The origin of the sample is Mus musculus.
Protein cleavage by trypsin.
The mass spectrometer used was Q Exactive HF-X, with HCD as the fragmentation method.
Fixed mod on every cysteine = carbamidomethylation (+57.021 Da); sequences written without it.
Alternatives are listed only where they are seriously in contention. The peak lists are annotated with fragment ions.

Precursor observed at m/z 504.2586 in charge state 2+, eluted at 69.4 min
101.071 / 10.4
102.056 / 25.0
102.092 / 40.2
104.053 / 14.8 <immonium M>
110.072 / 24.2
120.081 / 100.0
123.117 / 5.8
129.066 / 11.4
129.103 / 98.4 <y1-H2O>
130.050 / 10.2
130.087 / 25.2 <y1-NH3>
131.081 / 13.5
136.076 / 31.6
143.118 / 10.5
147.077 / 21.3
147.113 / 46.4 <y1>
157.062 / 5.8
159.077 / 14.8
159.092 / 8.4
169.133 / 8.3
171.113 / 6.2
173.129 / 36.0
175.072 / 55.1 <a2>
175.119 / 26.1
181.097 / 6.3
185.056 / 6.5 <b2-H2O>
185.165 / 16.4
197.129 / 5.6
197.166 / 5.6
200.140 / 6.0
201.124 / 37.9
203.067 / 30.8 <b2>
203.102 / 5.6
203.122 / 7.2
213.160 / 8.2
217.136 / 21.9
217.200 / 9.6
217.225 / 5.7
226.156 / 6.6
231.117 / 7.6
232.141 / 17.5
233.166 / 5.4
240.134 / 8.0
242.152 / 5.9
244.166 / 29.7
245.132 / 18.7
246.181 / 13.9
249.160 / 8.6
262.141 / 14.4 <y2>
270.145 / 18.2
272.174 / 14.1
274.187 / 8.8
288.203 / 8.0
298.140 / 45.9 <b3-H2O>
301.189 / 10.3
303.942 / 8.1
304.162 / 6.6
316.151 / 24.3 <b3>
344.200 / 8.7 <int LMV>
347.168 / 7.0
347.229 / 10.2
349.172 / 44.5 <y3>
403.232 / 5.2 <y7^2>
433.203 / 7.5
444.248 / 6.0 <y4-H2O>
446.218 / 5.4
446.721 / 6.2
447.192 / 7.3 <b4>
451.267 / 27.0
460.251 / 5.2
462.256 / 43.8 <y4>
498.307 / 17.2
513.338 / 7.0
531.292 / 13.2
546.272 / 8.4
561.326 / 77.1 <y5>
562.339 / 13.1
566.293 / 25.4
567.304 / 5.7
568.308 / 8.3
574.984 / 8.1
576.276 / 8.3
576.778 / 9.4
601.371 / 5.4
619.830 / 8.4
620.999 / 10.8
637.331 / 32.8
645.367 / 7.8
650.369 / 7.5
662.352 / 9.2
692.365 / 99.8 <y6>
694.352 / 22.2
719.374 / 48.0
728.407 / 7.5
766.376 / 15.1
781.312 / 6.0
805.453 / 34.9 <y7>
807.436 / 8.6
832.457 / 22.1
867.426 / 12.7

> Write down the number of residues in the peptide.
9 amino acid residues.

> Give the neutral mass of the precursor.
A neutral mass of 1006.503 Da follows from (m/z − 1.00728) × 2.

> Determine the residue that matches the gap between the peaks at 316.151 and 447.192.
With a residue mass of 131.040, methionine (M) matches the gap of 131.041.

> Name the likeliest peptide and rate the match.
DSLMVLSDK [0.99]

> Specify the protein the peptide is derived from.
Cyclic GMP-AMP phosphodiesterase SMPDL3A (Smpdl3a, P70158), residues 294 to 302.

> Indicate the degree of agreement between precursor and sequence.
The expected m/z is 504.2575, making the error +2.1 ppm.